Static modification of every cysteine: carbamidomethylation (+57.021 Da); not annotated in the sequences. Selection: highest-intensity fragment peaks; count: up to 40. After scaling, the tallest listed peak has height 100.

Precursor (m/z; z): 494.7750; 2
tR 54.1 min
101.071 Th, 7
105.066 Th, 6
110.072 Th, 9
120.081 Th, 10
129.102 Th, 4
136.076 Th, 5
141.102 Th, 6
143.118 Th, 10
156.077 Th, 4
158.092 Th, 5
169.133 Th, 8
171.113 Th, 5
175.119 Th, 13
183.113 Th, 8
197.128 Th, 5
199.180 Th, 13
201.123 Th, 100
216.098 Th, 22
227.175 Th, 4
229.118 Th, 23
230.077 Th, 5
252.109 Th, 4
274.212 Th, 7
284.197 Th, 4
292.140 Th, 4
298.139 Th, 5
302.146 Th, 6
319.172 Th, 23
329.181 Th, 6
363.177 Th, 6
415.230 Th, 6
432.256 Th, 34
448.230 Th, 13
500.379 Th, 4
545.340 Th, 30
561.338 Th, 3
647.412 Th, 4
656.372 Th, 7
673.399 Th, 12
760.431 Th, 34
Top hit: DLSQILGSR 99%
Chemical formula: C41H73N13O15 | Explained intensity: 76% | Bonds covered: 6 of 8 | Taxon: Synechococcus elongatus | Measured neutral mass: 987.535 Da | Order not shown by the fragments: D1-L2, G7-S8
Fragment ions:
201.123  a2
760.431  y7
432.256  y4
545.340  y5
319.172  y3
229.118  b2
216.098  int(SQ)
199.180  int(IL-28)
175.119  y1
673.399  y6
143.118  int(LG-28)
101.071  imm(Q)
656.372  y6-17
302.146  y3-17
415.230  y4-17
329.181  int(LSQ)
171.113  int(LG)
158.092  y1-17
298.139  b3-18
227.175  int(IL)
284.197  int(ILG)

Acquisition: The sample comes from Synechococcus elongatus PCC 7942 = FACHB-805. The sample: strain: PCC 7942; material: isolated thylakoid membranes; genotype: wild type; medium: BG11; treatment: growth light (40 µmol photons m-2 s-1); time: 14 days. enzyme=trypsin. Tandem mass spectra were obtained on Q Exactive.